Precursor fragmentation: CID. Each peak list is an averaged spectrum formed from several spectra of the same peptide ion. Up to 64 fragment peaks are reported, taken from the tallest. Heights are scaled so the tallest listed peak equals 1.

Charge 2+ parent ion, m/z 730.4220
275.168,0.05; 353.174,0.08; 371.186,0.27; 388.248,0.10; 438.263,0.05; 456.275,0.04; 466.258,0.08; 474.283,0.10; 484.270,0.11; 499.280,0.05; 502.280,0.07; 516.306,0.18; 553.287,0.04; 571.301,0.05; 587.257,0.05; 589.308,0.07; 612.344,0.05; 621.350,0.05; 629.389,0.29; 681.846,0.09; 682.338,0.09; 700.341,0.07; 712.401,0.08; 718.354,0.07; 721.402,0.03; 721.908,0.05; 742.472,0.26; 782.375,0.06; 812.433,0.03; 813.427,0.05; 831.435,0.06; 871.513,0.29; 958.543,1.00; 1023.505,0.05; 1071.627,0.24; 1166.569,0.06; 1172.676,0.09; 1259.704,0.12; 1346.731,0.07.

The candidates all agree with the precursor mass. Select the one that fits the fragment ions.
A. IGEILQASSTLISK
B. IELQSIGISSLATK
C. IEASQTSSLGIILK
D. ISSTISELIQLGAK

ISSTISELIQLGAK, option D. b and y ions matched in the spectrum: 2 for A, 3 for B, 1 for C and 15 for D.

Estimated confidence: confident
Peaks accounted for: y3 = 275.168; y4 = 388.248; y5 = 516.306; y6 = 629.389; y7 = 742.472; y8 = 871.513; y9 = 958.543; y10 = 1071.627; y11 = 1172.676; y12 = 1259.704; y13 = 1346.731; b5 = 502.280; b6 = 589.308; b7 = 718.354; b8 = 831.435; y5-NH3 = 499.280; y12-H2O++ = 621.350; b4-H2O = 371.186; b5-H2O = 484.270; b6-H2O = 571.301; b7-H2O = 700.341; b8-H2O = 813.427; a5 = 474.283; p-H2O++ = 721.402; p-H2O++ isotope = 721.908